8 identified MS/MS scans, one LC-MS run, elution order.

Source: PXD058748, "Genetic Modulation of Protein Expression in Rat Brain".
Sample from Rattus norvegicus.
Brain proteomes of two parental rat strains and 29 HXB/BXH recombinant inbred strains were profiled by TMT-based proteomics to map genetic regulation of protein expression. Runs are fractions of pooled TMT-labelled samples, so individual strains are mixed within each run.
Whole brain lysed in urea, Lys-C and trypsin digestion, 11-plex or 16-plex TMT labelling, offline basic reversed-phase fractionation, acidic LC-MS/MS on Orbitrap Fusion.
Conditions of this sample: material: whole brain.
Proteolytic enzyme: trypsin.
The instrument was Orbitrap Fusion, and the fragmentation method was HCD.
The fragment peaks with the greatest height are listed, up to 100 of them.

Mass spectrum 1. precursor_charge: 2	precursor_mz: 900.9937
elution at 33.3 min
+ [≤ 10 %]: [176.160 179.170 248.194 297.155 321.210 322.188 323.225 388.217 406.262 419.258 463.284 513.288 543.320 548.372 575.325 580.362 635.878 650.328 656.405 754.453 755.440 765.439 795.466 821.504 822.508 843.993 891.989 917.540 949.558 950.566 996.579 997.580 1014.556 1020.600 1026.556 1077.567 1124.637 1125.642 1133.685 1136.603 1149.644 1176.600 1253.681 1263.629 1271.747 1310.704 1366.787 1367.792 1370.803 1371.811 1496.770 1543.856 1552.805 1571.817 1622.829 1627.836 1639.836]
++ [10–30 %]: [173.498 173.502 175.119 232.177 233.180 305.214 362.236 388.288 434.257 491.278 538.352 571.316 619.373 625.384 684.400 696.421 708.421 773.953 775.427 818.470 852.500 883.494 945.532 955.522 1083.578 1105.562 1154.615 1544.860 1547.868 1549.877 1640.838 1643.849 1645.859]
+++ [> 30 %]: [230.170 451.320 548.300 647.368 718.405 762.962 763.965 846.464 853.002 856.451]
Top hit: [TMTpro]-GEGVAGAVC[Carbamidomethyl]ASSK[TMTpro] 0.99
Modified residues: a TMTpro tag on the N-terminus, carbamidomethylation on C9 and a TMTpro tag on K13
Monoisotopic mass: 1799.9697 Da
Bonds covered: 12 of 12
From protein: Non-lysosomal glucosylceramidase (Gba2, Q5M868)
Neutral mass: 1799.973 Da
Order not shown by the fragments: none
Fragment assignments: 451.320 y1, 846.464 b7, 647.368 b4, 718.405 b5, 856.451 y5, 548.300 b3, 305.214 whole tag, 619.373 a4, 538.352 y2, 625.384 y3, 945.532 b8, 491.278 b2, 775.427 b6, 1154.615 y9, 362.236 b1, 696.421 y4, 1083.578 y8, 955.522 y6, 1105.562 b9, 818.470 a7, 1263.629 b11, 1176.600 b10, 1310.704 y11, 463.284 a2, 1077.567 a9, 891.989 prec-H2O²⁺, 1026.556 y7, 1253.681 y10, 917.540 a8, 1136.603 y9-H2O

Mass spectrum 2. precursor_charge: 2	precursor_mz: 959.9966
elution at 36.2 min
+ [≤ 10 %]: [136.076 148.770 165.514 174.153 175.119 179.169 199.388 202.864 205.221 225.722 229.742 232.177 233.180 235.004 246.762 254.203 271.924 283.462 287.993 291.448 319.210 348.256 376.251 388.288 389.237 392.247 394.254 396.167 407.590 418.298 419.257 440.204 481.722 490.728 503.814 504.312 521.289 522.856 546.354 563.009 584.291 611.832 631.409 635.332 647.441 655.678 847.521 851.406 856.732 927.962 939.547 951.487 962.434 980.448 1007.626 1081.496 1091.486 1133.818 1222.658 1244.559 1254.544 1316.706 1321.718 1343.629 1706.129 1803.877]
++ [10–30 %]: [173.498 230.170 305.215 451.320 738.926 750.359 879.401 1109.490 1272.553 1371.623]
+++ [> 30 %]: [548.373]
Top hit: [TMTpro]-SENDETEYVPK[TMTpro] 0.99
Modified residues: a TMTpro tag on the N-terminus and a TMTpro tag on K11
Monoisotopic mass: 1917.9817 Da
Bonds covered: 10 of 10
From protein: Transferrin receptor protein 1 (Tfrc, Q99376)
Neutral mass: 1917.979 Da
Order not shown by the fragments: none
Fragment assignments: 548.373 y2, 1109.490 b7, 1272.553 b8, 1371.623 b9, 305.215 whole tag, 750.359 b4, 451.320 y1, 879.401 b5, 521.289 b2, 392.247 b1, 647.441 y3, 980.448 b6, 635.332 b3, 1244.559 a8, 851.406 a5, 951.487 prec-NH3²⁺, 1081.496 a7, 1091.486 b7-H2O, 962.434 b6-H2O, 1254.544 b8-H2O, 1343.629 a9, 939.547 y5, 136.076 Imm-Y

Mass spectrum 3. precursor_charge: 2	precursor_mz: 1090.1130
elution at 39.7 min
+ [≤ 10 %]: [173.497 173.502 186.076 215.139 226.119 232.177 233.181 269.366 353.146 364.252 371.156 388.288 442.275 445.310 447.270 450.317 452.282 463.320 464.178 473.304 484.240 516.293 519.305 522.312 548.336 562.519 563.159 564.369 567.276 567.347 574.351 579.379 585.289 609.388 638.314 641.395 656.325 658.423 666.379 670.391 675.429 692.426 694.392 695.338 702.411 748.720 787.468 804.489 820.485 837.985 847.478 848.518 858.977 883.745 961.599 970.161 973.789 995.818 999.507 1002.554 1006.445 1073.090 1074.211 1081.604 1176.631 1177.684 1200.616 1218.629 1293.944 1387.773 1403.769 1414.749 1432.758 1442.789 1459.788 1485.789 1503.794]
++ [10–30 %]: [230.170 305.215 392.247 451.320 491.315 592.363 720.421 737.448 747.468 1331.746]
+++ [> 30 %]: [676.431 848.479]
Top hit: [TMTpro]-SVTQQPGSEITAPQK[TMTpro] 0.99
Modified residues: a TMTpro tag on the N-terminus and a TMTpro tag on K15
Monoisotopic mass: 2178.2141 Da
Bonds covered: 12 of 14
Neutral mass: 2178.211 Da
Order not shown by the fragments: P6-G7, S8-E9
Fragment assignments: 676.431 y3, 848.479 b5, 720.421 b4, 451.320 y1, 392.247 b1, 747.468 y4, 491.315 b2, 1331.746 y10, 592.363 b3, 305.215 whole tag, 820.485 a5, 848.518 y5, 1218.629 b9, 692.426 a4, 463.320 a2, 702.411 b4-H2O, 371.156 internal-PGSE, 961.599 y6, 1081.604 prec-NH3²⁺, 1432.758 b11, 473.304 b2-H2O, 1503.794 b12, 585.289 internal-PGSEIT, 364.252 a1, 574.351 b3-H2O, 1002.554 b7, 1485.789 b12-H2O, 484.240 internal-PGSEI, 579.379 y2, 1200.616 b9-H2O, 226.119 internal-QP, 1442.789 y11-NH3, 564.369 a3, 1414.749 b11-H2O, 658.423 y3-H2O, 215.139 internal-IT, 1177.684 y8, 666.379 y10²⁺

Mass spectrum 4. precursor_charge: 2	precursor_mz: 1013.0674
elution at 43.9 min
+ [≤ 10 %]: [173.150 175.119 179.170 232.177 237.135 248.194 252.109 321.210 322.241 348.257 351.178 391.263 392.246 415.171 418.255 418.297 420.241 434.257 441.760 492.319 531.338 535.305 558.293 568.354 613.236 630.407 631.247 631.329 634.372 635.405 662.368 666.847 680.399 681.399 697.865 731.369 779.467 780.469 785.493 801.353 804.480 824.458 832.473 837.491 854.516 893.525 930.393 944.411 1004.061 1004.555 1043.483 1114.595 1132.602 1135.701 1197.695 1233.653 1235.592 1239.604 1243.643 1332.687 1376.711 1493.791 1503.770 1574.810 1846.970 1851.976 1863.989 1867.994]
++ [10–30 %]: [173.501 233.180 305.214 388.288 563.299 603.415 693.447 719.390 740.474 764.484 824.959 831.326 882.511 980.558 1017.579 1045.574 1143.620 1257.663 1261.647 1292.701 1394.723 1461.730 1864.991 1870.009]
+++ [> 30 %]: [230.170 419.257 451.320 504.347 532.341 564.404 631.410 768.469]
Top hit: [TMTpro]-NIVHNYSEAEIK[TMTpro] 0.99
Modified residues: a TMTpro tag on the N-terminus and a TMTpro tag on K12
Monoisotopic mass: 2024.1188 Da
Bonds covered: 11 of 11
Neutral mass: 2024.120 Da
Order not shown by the fragments: none
Fragment assignments: 631.410 b3, 419.257 b1, 532.341 b2, 451.320 y1, 504.347 a2, 564.404 y2, 768.469 b4, 882.511 b5, 764.484 y4, 305.214 whole tag, 980.558 y6, 1394.723 y9, 1257.663 y8, 1045.574 b6, 740.474 a4, 693.447 y3, 1143.620 y7, 1261.647 b8, 1461.730 b10, 603.415 a3, 1017.579 a6, 1004.555 prec-NH3²⁺, 391.263 a1, 252.109 internal-HN, 1332.687 b9, 854.516 a5, 1574.810 b11, 1493.791 y10, 1004.061 prec-H2O²⁺, 631.329 b8²⁺, 731.369 b10²⁺, 1233.653 a8, 1114.595 b7-H2O, 893.525 y5, 697.865 y9²⁺, 415.171 internal-HNY, 666.847 b9²⁺, 1376.711 y9-H2O, 1243.643 b8-H2O, 1132.602 b7, 237.135 internal-VH, 351.178 internal-VHN, 558.293 b7-NH3²⁺

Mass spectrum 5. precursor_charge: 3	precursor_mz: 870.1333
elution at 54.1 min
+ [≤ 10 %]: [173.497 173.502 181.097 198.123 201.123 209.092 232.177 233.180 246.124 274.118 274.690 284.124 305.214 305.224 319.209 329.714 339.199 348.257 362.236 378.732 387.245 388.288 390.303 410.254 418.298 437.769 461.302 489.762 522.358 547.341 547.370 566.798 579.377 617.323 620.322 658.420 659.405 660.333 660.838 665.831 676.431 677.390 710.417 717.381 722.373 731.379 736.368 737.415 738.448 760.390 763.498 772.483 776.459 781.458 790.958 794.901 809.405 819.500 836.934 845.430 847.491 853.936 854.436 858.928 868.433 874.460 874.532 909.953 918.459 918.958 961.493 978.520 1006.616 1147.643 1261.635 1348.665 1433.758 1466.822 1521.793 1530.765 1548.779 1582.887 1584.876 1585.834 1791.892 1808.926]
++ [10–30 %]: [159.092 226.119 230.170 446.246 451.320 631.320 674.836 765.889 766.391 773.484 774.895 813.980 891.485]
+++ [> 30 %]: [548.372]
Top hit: [TMTpro]-RSEVDSPGESLSWTPQPK[TMTpro] 0.99
Modified residues: a TMTpro tag on the N-terminus and a TMTpro tag on K18
Monoisotopic mass: 2607.3790 Da
Bonds covered: 14 of 17
From protein: KIAA1671 homolog (Kiaa1671, A0A0G2JZ88)
Neutral mass: 2607.378 Da
Order not shown by the fragments: R1-E3, P7-G8
Fragment assignments: 548.372 y2, 773.484 y4, 891.485 b5, 674.836 b10²⁺, 446.246 b5²⁺, 451.320 y1, 766.391 b12-H2O²⁺+i, 765.889 b12-H2O²⁺, 159.092 Imm-W, 226.119 internal-PQ, 774.895 b12²⁺, 631.320 b9²⁺, 305.214 whole tag, 731.379 b11²⁺, 665.831 b10-H2O²⁺, 722.373 b11-H2O²⁺, 659.405 y3-NH3, 198.123 internal-PQ-CO, 274.690 y2²⁺, 387.245 y4²⁺, 918.958 b14²⁺+i, 874.532 y5, 909.953 b14-NH3²⁺, 676.431 y3, 978.520 b6, 1261.635 b9, 858.928 b13-H2O²⁺, 677.390 b3, 566.798 b8²⁺, 378.732 y4-NH3²⁺, 274.118 internal-SW, 1548.779 b12, 658.420 y3-H2O, 961.493 b6-NH3, 918.459 b14²⁺, 339.199 b3²⁺, 489.762 b6²⁺, 874.460 b5-NH3, 284.124 internal-PGE, 1348.665 b10, 246.124 internal-SW-CO, 201.123 internal-SL, 437.769 y5²⁺, 1147.643 y7, 776.459 b4, 1530.765 b12-H2O

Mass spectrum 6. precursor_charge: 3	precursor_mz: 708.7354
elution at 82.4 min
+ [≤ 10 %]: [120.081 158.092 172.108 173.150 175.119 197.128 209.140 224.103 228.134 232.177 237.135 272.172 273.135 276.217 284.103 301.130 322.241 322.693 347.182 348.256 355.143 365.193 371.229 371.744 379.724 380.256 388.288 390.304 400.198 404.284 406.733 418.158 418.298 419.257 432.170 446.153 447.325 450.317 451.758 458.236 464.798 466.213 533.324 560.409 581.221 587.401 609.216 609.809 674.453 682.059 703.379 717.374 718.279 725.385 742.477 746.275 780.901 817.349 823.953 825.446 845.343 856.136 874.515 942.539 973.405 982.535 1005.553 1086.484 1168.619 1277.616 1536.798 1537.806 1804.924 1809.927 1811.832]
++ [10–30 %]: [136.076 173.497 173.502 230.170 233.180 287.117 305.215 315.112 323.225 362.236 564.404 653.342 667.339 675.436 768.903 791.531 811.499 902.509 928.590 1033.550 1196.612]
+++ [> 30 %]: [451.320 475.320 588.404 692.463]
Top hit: [TMTpro]-GLLPGC[Carbamidomethyl]MYHVQLK[TMTpro] 0.99
Modified residues: a TMTpro tag on the N-terminus, carbamidomethylation on C6 and a TMTpro tag on K13
Monoisotopic mass: 2123.1881 Da
Bonds covered: 11 of 12
From protein: Nodal modulator 1 (Nomo1, D3ZSA9)
Neutral mass: 2123.184 Da
Order not shown by the fragments: P4-G5
Fragment assignments: 588.404 b3, 451.320 y1, 475.320 b2, 692.463 y3, 564.404 y2, 1196.612 b8, 791.531 y4, 902.509 b6, 305.215 whole tag, 136.076 Imm-Y, 1033.550 b7, 667.339 b9²⁺, 675.436 y3-NH3, 315.112 internal-PGC[Carbamidomethyl], 362.236 b1, 768.903 y10²⁺, 928.590 y5, 237.135 internal-HV, 742.477 b5, 209.140 internal-HV-CO, 447.325 a2, 273.135 internal-YH-CO, 301.130 internal-YH, 464.798 y5²⁺, 560.409 a3, 780.901 b11²⁺, 746.275 internal-PGC[Carbamidomethyl]MYH, 825.446 y11²⁺, 446.153 internal-PGC[Carbamidomethyl]M, 1168.619 a8, 609.216 internal-PGC[Carbamidomethyl]MY, 228.134 internal-VQ, 400.198 internal-YHV, 674.453 y3-H2O, 874.515 a6, 1537.806 y10+i, 432.170 internal-MYH, 1005.553 a7, 365.193 internal-HVQ, 1536.798 y10

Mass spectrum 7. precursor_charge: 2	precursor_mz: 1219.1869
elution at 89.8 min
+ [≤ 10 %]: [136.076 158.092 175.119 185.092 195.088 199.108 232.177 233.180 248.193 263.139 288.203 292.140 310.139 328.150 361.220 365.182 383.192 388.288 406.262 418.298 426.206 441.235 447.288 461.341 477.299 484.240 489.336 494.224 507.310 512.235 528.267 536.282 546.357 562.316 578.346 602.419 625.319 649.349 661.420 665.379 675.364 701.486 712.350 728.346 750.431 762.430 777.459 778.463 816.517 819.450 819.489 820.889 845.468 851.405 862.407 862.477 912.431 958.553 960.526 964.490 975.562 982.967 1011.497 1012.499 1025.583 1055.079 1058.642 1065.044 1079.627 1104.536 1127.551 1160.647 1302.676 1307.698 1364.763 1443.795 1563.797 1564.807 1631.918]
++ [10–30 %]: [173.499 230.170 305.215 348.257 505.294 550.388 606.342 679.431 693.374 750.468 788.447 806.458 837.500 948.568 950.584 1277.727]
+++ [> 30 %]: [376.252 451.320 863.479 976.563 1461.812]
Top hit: [TMTpro]-AETSLGIPSPTEISAEVK[TMTpro] 0.99
Modified residues: a TMTpro tag on the N-terminus and a TMTpro tag on K18
Monoisotopic mass: 2436.3609 Da
Bonds covered: 16 of 17
From protein: Family with sequence similarity 114, member A2 (Fam114a2, A0ABK0LAK6)
Neutral mass: 2436.359 Da
Order not shown by the fragments: P10-T11
Fragment assignments: 863.479 b6, 976.563 b7, 451.320 y1, 376.252 b1, 1461.812 y11, 693.374 b4, 505.294 b2, 837.500 y5, 550.388 y2, 806.458 b5, 305.215 whole tag, 948.568 a7, 606.342 b3, 679.431 y3, 750.468 y4, 1277.727 y9, 348.257 a1, 950.584 y6, 788.447 b5-H2O, 675.364 b4-H2O, 778.463 a5, 512.235 internal-PSPTE, 328.150 internal-PTE, 665.379 a4, 625.319 internal-PSPTEI, 845.468 b6-H2O, 1160.647 b9, 310.139 internal-PTE-H2O, 477.299 a2, 1443.795 y11-H2O, 383.192 internal-PSPT, 1079.627 y7, 661.420 y3-H2O, 578.346 a3, 1364.763 y10, 185.092 internal-PS, 958.553 b7-H2O, 441.235 internal-PTEI, 528.267 internal-PTEIS, 1631.918 y13, 199.108 internal-PT, 819.489 y5-H2O

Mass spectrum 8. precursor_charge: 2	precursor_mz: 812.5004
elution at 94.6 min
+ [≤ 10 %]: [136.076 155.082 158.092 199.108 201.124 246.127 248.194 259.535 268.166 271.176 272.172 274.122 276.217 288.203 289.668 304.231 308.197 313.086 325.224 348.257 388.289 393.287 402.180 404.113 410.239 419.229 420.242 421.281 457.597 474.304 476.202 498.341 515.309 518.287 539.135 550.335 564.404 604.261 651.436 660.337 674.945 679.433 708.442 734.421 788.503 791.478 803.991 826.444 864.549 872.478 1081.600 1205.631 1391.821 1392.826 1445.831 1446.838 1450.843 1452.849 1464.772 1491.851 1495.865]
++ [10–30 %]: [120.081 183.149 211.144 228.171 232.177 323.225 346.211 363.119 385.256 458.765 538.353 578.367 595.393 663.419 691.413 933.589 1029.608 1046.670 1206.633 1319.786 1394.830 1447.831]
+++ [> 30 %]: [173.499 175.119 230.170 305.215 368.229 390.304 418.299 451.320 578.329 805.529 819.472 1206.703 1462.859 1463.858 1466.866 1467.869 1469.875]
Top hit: [TMTpro]-LC[Carbamidomethyl]LQPLPLPLR 0.99
Modified residues: a TMTpro tag on the N-terminus and carbamidomethylation on C2
Monoisotopic mass: 1622.9867 Da
Bonds covered: 9 of 10
From protein: Fibronectin type III domain-containing protein 10 (Fndc10, D4A2Q0)
Neutral mass: 1622.986 Da
Order not shown by the fragments: P5-L6
Fragment assignments: 418.299 b1, 819.472 b4, 305.215 whole tag, 175.119 y1, 805.529 y7, 368.229 y3-NH3, 390.304 a1, 578.329 b2, 1206.703 y10, 595.393 y5, 691.413 b3, 385.256 y3, 1029.608 b6, 933.589 y8, 1046.670 y9, 663.419 a3, 578.367 y5-NH3, 788.503 y7-NH3, 791.478 a4, 402.180 internal-C[Carbamidomethyl]LQ, 158.092 y1-NH3, 421.281 internal-PLPL, 308.197 internal-PLP, 498.341 y4, 550.335 a2, 803.991 prec-NH3²⁺, 271.176 y2-NH3, 288.203 y2